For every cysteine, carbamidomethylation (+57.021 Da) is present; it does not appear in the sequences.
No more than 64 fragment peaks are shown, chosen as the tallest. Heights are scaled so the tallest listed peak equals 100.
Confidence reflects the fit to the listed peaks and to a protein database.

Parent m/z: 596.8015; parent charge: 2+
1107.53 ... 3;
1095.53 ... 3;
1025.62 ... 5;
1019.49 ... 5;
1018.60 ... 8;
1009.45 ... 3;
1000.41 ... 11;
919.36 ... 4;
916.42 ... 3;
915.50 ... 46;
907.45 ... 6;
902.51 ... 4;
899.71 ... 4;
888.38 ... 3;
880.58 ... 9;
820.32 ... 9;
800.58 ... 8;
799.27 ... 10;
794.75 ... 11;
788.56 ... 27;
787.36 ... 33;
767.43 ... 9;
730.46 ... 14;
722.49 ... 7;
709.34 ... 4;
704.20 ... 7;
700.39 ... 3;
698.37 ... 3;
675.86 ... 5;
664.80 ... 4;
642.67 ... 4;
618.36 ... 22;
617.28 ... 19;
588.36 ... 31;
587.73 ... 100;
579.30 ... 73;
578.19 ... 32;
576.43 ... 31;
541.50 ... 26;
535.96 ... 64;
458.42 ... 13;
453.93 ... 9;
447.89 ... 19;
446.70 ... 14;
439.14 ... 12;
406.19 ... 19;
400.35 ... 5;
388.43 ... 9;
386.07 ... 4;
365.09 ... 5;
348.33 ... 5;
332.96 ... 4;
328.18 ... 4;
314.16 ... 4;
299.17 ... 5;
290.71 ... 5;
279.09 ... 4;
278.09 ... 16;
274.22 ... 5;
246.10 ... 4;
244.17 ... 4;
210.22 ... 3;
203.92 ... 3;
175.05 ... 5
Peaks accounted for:
  175.05 y1
  274.22 y2
  617.28 y5
  730.46 y6
  787.36 y7
  915.50 y8
  458.42 y8(2+)
  278.09 b2
  406.19 b3
  576.43 b5
  820.32 b7
  919.36 b8
  1018.60 b9
  902.51 b8-NH3
  1000.41 b9-H2O
  587.73 precursor-H2O(2+)
  916.42 y8 M+1
  1019.49 b9 M+1
Best hit: SW(kyn)QGLDEVVR
Chance of being right: 0.90
Monoisotopic mass: 1191.5884 Da
Precursor error: +0.0 ppm
Intensity explained: 40%
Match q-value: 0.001
Taxon: Homo sapiens
Residues the ladder does not order: S1-W2, D6-E7

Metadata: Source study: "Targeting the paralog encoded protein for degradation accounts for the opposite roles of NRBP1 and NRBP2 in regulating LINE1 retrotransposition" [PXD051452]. Sample organism: Homo sapiens. Sample conditions: strain: MCF-7; material: cells; extract: immunoprecipitate, in-gel trypsin digest. The enzyme used for digestion was trypsin. Expect fragment mass errors of up to 0.5 m/z.